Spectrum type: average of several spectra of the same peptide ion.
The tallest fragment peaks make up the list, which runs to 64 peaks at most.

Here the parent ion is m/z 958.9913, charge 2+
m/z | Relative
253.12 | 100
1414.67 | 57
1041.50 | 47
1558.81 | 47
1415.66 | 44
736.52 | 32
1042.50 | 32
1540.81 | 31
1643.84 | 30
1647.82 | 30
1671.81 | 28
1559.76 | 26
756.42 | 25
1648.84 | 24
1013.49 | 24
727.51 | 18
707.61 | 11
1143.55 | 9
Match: LRPPEYWVEEDGSIVK (secure)
Modifications: none
Molecular formula: C88H133N21O27
Monoisotopic mass: 1915.9680 Da
Share of listed intensity explained: 98%
Residues whose order the peaks leave open: L1-R2, E5-Y6, W7-V8, E9-D11, V15-K16
Assignments: 253.12 = b2-NH3, 727.51 = y12(2+), 736.52 = b12(2+), 756.42 = b6, 1013.49 = a8, 1041.50 = b8, 1042.50 = b8 isotope, 1143.55 = y10-H2O, 1414.67 = b11, 1415.66 = b11 isotope, 1540.81 = b13-H2O, 1558.81 = b13, 1559.76 = b13 isotope, 1643.84 = a14, 1647.82 = y14, 1648.84 = y14 isotope, 1671.81 = b14

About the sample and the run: Species: Zea mays. Fragmentation technique: HCD. Fragment m/z values are accurate only to about 0.5.